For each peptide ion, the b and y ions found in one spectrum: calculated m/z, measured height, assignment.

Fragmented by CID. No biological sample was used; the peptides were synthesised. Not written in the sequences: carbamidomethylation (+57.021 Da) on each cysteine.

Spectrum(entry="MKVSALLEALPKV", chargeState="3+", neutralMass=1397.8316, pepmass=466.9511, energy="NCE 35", msms={343.234: (100, "y3"), 527.355: (94, "y5"), 436.749: (86, "b8^2"), 641.384: (75, "b12^2"), 528.810: (69, "b10^2"), 656.398: (61, "y6"), 372.228: (58, "b7^2"), 456.318: (49, "y4"), 630.364: (45, "b6"), 385.245: (43, "y7^2"), 743.448: (30, "b7"), 328.703: (19, "y6^2"), 315.686: (10, "b6^2"), 943.528: (8, "b9"), 769.482: (8, "y7"), 634.403: (8, "y12^2"), 246.181: (7, "y2"), 472.268: (7, "b9^2"), 260.143: (7, "b2"), 872.491: (5, "b8"), 517.280: (5, "b5"), 359.211: (5, "b3"), 570.355: (5, "y11^2"), 228.663: (5, "y4^2"), 264.181: (4, "y5^2"), 446.243: (4, "b4"), 520.821: (3, "y10^2"), 441.787: (3, "y8^2"), 577.336: (2, "b11^2"), 1056.612: (2, "b10"), 477.305: (2, "y9^2"), 882.566: (1, "y8"), 1040.635: (1, "y10"), 953.603: (1, "y9"), 172.121: (1, "y3^2"), 259.144: (1, "b5^2"), 1153.665: (1, "b11")})

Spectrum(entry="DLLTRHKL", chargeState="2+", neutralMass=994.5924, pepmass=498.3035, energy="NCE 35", msms={432.756: (100, "b7^2"), 440.790: (27, "y7^2"), 384.248: (21, "y6^2"), 654.405: (19, "y5"), 736.410: (16, "b6"), 767.489: (10, "y6"), 229.118: (9, "b2"), 260.197: (6, "y2"), 599.351: (6, "b5"), 553.357: (4, "y4"), 397.256: (3, "y3"), 327.706: (3, "y5^2"), 342.202: (2, "b3"), 443.250: (1, "b4"), 368.709: (1, "b6^2"), 864.505: (1, "b7"), 277.182: (1, "y4^2"), 880.573: (1, "y7")})

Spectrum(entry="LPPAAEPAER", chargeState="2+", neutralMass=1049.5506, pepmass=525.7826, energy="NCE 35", msms={840.421: (100, "y8"), 469.241: (93, "y9^2"), 420.714: (46, "y8^2"), 211.144: (17, "b2"), 472.251: (9, "y4"), 672.331: (8, "y6"), 601.294: (7, "y5"), 579.314: (6, "b6"), 450.271: (6, "b5"), 743.368: (5, "y7"), 379.234: (4, "b4"), 308.197: (1, "b3"), 876.446: (1, "b9"), 175.119: (1, "y1"), 937.474: (1, "y9"), 375.199: (1, "y3"), 676.366: (1, "b7"), 304.162: (1, "y2"), 747.404: (1, "b8"), 372.188: (1, "y7^2"), 336.669: (1, "y6^2"), 301.151: (1, "y5^2")})

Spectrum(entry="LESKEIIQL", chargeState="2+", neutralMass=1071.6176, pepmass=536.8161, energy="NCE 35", msms={471.269: (100, "b8^2"), 813.472: (56, "b7"), 830.498: (42, "y7"), 243.134: (30, "b2"), 700.388: (26, "b6"), 260.160: (15, "y2"), 373.245: (12, "y3"), 941.530: (11, "b8"), 407.239: (5, "b7^2"), 415.753: (4, "y7^2"), 480.274: (3, "y8^2"), 587.304: (2, "b5"), 959.541: (2, "y8"), 743.466: (2, "y6"), 330.166: (2, "b3"), 486.329: (1, "y4"), 615.371: (1, "y5"), 350.697: (1, "b6^2"), 372.237: (1, "y6^2"), 294.155: (1, "b5^2"), 229.634: (1, "b4^2")})

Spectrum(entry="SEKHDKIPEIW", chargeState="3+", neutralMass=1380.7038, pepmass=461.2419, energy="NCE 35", msms={589.314: (100, "b10^2"), 205.097: (12, "y1"), 532.772: (7, "b9^2"), 419.725: (2, "b7^2"), 318.181: (2, "y2"), 393.231: (1, "y6^2"), 363.182: (1, "b6^2"), 838.442: (1, "b7"), 583.322: (1, "y9^2"), 544.277: (1, "y4"), 597.263: (1, "b5"), 657.361: (1, "y5"), 217.082: (1, "b2"), 241.622: (1, "b4^2"), 482.236: (1, "b4"), 519.274: (1, "y8^2"), 299.135: (1, "b5^2"), 647.843: (1, "y10^2"), 468.251: (1, "b8^2"), 345.177: (1, "b3"), 900.483: (1, "y7"), 785.456: (1, "y6"), 725.358: (1, "b6"), 1064.537: (1, "b9"), 173.092: (1, "b3^2"), 935.495: (1, "b8"), 1037.542: (1, "y8")})

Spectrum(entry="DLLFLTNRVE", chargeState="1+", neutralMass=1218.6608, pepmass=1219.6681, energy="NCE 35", msms={1104.641: (100, "y9"), 973.547: (34, "b8"), 1072.615: (19, "b9"), 991.557: (4, "y8"), 878.473: (2, "y7"), 489.271: (2, "b4"), 731.405: (2, "y6"), 602.355: (1, "b5"), 517.273: (1, "y4"), 703.403: (1, "b6"), 618.321: (1, "y5"), 817.445: (1, "b7"), 403.230: (1, "y3"), 342.202: (1, "b3")})

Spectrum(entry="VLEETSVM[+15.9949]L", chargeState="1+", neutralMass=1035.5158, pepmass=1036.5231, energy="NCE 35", msms={758.393: (100, "b7"), 905.428: (85, "b8"), 659.325: (35, "b6"), 695.328: (32, "y6"), 566.285: (30, "y5"), 572.293: (19, "b5"), 824.371: (19, "y7"), 342.202: (17, "b3"), 465.238: (14, "y4"), 378.206: (11, "y3"), 471.245: (11, "b4"), 937.455: (2, "y8")})

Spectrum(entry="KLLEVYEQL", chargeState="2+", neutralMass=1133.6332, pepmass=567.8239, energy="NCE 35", msms={583.381: (100, "b5"), 552.266: (70, "y4"), 746.445: (37, "b6"), 502.277: (36, "b8^2"), 875.487: (35, "b7"), 1003.546: (33, "b8"), 484.313: (27, "b4"), 651.335: (17, "y5"), 355.270: (14, "b3"), 438.247: (14, "b7^2"), 260.160: (14, "y2"), 242.186: (12, "b2"), 780.377: (11, "y6"), 389.203: (10, "y3"), 893.461: (4, "y7"), 373.726: (1, "b6^2"), 1006.546: (1, "y8"), 292.194: (1, "b5^2")})